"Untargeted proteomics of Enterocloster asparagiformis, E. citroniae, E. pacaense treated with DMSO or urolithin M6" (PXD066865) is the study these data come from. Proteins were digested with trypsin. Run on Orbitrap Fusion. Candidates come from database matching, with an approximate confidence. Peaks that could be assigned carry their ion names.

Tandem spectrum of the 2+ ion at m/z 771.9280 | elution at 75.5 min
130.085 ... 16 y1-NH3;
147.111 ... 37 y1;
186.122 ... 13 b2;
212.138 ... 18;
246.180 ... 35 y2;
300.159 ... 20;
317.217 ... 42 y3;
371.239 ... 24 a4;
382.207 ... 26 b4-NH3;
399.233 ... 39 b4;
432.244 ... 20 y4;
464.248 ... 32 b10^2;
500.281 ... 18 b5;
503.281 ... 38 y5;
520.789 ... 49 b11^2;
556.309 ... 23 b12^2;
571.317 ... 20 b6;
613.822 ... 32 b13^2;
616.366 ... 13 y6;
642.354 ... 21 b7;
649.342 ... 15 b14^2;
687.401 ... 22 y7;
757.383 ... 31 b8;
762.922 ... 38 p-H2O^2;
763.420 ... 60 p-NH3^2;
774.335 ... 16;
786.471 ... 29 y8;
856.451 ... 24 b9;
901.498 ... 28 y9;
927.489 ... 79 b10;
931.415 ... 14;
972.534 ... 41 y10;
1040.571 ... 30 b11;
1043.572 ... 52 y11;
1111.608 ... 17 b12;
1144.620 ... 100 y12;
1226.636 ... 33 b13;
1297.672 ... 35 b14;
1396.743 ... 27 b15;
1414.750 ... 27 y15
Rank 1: KGNVTAADVAIADAVK
Reliability: 0.99
Molecular formula: C66H115N19O23
Share of listed intensity explained: 95%
Bond coverage: 14 of 15
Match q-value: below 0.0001
Measured neutral mass: 1541.841 Da
Order not fixed by the main ion series: N3-V4